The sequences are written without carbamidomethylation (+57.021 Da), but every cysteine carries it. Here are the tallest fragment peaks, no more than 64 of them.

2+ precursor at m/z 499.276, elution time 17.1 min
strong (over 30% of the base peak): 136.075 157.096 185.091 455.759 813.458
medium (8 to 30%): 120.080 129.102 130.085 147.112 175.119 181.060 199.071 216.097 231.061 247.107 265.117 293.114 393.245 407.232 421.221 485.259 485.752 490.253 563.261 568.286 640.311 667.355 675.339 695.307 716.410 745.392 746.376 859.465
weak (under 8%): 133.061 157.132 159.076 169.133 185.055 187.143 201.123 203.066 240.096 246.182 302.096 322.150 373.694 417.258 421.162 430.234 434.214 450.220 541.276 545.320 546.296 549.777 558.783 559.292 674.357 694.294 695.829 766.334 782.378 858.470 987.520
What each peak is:
m/z 120.08: immonium F
m/z 129.10: y1-H2O
m/z 130.09: y1-NH3
m/z 147.11: y1
m/z 157.10: a2
m/z 185.09: b2
m/z 246.18: y2
m/z 322.15: PSH internal
m/z 393.25: y3
m/z 407.23: y7++
m/z 455.76: y8++
m/z 568.29: PSHVF internal
m/z 667.36: PSHVFV internal
m/z 716.41: y6
m/z 813.46: y7
Peptide candidates: {"SPPSHVFVK": 0.99}
Elemental formula: C47H72N12O12
Monoisotopic mass: 996.5393 Da
Backbone bonds with an ion: 6 of 8
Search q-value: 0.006
Source protein: ZP domain-containing protein (cutl-16, Q09586)
Neutral mass: 996.537 Da
Residues whose order the peaks leave open: S4-V6

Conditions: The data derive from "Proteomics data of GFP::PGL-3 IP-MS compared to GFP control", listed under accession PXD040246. Species: Caenorhabditis elegans. Experimental condition: material: embryos; treatment: heat stress (26 °C); extract: GFP-Trap immunoprecipitation. Cleaved with trypsin. Instrument and fragmentation method: Orbitrap Exploris 480, HCD.